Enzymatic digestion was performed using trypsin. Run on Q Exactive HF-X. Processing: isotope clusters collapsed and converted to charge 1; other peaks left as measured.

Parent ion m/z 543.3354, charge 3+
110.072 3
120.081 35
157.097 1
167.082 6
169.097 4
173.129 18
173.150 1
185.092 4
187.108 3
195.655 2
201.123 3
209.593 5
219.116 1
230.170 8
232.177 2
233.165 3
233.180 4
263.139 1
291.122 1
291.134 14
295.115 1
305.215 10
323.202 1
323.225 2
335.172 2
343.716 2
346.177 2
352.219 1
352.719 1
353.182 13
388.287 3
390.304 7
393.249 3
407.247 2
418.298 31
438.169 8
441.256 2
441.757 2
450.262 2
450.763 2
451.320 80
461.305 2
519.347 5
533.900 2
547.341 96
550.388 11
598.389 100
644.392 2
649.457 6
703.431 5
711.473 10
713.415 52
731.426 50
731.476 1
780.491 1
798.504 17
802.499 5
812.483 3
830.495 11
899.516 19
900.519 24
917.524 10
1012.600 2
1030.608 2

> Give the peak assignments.
  451.320 y(1)
  598.389 y(2)
  711.473 y(3)
  798.504 y(4)
  418.298 b(1)
  547.341 b(2)
  644.392 b(3)
  731.426 b(4)
  830.495 b(5)
  917.524 b(6)
  1030.608 b(7)
  780.491 y(4)-18
  713.415 b(4)-18
  812.483 b(5)-18
  899.516 b(6)-18
  1012.600 b(7)-18
  390.304 a(1)
  519.347 a(2)
  703.431 a(4)
  802.499 a(5)
  157.097 int PS-28
  167.082 int PS-18
  169.097 int SV-18
  173.129 int SL-28
  185.092 int PS
  187.108 int SV
  201.123 int SL
  120.081 imm(F)
  305.215 intact tag

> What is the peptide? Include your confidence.
#1 [TMTpro]-IEPSVSLFK[TMTpro], probability 99%